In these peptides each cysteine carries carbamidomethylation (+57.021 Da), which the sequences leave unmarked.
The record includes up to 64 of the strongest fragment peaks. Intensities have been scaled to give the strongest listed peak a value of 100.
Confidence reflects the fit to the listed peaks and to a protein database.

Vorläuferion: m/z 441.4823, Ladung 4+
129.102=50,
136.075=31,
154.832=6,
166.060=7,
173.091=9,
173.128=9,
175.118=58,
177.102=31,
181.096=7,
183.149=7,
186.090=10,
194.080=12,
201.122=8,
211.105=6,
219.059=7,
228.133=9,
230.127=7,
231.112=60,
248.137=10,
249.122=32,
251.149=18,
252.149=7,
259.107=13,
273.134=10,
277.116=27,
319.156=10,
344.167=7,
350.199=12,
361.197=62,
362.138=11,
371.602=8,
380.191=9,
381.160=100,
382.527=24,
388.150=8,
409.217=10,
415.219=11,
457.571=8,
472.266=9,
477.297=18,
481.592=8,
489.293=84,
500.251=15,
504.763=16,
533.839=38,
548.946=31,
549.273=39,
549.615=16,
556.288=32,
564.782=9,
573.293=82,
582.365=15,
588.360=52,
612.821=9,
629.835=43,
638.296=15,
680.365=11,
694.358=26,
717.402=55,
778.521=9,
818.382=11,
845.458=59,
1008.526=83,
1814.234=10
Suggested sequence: VQFELHYQEVKWR with an M+1 precursor
Reliability: 0.90
PTMs: none | Elemental formula: C83H120N22O21 | Monoisotopic mass: 1760.8998 Da | Matched intensity: 54% | Bonds covered: 11 of 12 | Source protein: Inter-alpha-trypsin inhibitor heavy chain H2 (ITIH2, P19823)
Marked peaks: imm(Y) (136.08); y1 (175.12); b2-NH3 (211.11); b2 (228.13); int(FE-CO) (249.12); int(LH) (251.15); int(FE-H2O) (259.11); int(FE) (277.12); y2-NH3 (344.17); y5-H2O 2+ (350.20); y2 (361.20); int(ELH) (380.19); y8 3+ (382.53); y3-NH3 (472.27); y3 (489.29); y7 2+ (504.76); y8-NH3 2+ (564.78); y8 2+ (573.29); y4 (588.36); y9 2+ (629.84); y10 2+ (694.36); y5 (717.40); y6 (845.46); y7 (1008.53)

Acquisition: The sample was obtained from Homo sapiens. Sample details: material: urine; method: MStern blot, Q Exactive, 75 min gradient, DDA. The proteins underwent trypsin digestion. The technique used to fragment the peptides was HCD.